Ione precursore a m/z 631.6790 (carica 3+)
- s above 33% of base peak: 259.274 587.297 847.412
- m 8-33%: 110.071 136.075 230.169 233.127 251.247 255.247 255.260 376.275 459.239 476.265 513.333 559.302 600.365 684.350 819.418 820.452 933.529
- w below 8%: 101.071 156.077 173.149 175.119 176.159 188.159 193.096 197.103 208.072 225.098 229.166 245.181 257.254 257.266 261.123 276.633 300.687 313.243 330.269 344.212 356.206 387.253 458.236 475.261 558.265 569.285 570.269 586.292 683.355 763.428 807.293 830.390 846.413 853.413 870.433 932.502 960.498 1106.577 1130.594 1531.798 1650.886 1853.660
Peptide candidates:
- (tmt)-NDQPYILGYSHK(tmt) (confidence 99%)
PTMs: a TMT 6/10/11-plex tag on the N-terminus and a TMT 6/10/11-plex tag on K12; Formula: C81[13C]8H135N19[15N]2O24; Theoretical neutral mass: 1892.0198 Da; Share of listed intensity explained: 72%; Bond coverage: 11 of 11
Annotation:
  101.071 Q immonium
  110.071 H immonium
  136.075 Y immonium
  197.103 int(SH-CO)
  225.098 int(SH)
  230.169 intact tag
  233.127 int(PY-CO)
  261.123 int(PY)
  300.687 y3++
  344.212 b1
  376.275 y1
  459.239 b2
  513.333 y2
  559.302 a3
  569.285 b3-H2O
  570.269 b3-NH3
  587.297 b3
  600.365 y3
  684.350 b4
  763.428 y4
  819.418 a5
  820.452 y5
  830.390 b5-NH3
  847.412 b5
  932.502 a6
  933.529 y6
  960.498 b6
  1130.594 b8
  1531.798 y11-H2O

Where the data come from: Species of origin: Mytilus galloprovincialis. The sample: material: oocytes; multiplexed conditions: seawater control, DMSO 1.5 M, ethylene glycol 1.5 M, each cryoprotectant with flash freezing or monitored slow freezing; fraction: 5. Enzymatic digestion was performed using trypsin. The data come from LTQ Orbitrap Elite.